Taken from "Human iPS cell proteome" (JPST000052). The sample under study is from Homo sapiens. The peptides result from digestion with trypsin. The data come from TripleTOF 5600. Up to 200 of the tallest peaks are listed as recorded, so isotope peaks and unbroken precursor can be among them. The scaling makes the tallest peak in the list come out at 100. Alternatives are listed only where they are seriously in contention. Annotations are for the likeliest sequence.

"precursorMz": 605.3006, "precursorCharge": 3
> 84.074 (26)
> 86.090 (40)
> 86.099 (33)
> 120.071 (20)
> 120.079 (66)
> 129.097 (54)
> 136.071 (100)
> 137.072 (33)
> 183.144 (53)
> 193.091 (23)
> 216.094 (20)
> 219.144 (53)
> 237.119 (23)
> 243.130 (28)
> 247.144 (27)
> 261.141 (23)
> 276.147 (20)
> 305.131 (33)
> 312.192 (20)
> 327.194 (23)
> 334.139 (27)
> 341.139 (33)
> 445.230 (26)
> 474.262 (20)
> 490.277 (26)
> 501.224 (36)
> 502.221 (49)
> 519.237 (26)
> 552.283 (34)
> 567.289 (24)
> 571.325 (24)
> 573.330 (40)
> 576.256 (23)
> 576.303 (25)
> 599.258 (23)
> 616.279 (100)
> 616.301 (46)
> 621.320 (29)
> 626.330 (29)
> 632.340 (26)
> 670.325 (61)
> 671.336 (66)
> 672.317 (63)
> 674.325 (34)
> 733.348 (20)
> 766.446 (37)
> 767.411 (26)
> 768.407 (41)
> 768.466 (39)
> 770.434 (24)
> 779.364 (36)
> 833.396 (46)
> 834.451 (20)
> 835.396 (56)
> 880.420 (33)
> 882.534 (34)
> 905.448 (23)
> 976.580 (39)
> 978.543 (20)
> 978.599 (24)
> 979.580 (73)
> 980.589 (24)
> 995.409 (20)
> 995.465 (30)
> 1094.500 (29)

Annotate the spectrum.
519.237: y4+; 616.301: y5+ +P; 779.364: y6+ +Y; 880.420: y7+ +T; 1094.500: y9+ +VD; 247.144: b2+ +FV; 474.262: b5+ +GLG; 573.330: b6+ +V; 501.224: y4-H2O+; 502.221: y4-NH3+; 599.258: y5-NH3+; 86.099: imm L/I; 120.079: imm F

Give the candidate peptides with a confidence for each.
FVGLGVFVDTYPNEEK, probability 0.99

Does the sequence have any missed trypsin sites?
None present.

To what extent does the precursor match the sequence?
Theoretical m/z 605.3051; mass error -7.4 ppm.